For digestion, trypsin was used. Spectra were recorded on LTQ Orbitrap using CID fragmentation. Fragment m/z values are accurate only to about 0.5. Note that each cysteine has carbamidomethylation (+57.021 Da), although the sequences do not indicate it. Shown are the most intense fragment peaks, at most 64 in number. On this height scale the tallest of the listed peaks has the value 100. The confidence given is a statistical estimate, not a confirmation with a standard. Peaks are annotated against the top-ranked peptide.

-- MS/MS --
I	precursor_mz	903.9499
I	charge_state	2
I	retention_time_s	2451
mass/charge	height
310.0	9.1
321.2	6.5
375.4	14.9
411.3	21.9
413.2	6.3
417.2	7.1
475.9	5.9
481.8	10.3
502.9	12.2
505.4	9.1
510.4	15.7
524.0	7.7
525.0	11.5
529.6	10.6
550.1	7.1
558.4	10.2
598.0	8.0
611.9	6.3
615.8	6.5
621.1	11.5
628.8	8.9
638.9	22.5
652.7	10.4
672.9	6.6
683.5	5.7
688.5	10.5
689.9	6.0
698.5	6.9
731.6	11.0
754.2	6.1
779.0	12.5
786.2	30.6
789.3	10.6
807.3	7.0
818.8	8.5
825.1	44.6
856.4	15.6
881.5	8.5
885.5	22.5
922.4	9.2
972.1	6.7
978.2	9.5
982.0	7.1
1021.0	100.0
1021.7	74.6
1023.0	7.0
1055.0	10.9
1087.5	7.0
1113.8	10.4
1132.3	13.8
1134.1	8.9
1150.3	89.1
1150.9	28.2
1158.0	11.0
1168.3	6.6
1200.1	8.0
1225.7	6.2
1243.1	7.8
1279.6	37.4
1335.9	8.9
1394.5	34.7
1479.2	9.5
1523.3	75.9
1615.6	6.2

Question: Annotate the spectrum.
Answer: 310.0 y2; 411.3 y3; 825.1 y6; 1021.0 y8; 1150.3 y9; 1279.6 y10; 1394.5 y11; 1523.3 y12; 818.8 y13++; 413.2 b4; 786.2 b7; 1168.3 b10; 621.1 y5-H2O; 807.3 y6-H2O; 1132.3 y9-H2O; 638.9 y5 or b6-H2O

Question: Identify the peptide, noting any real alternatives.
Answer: LGIEDEEPVWEVTYK
Confidence in the match: 99%

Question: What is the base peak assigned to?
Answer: What appears at m/z 1021.0 is y8, namely the last 8 residues (PVWEVTYK), charge 1+.

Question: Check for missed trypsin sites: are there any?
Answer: There are none.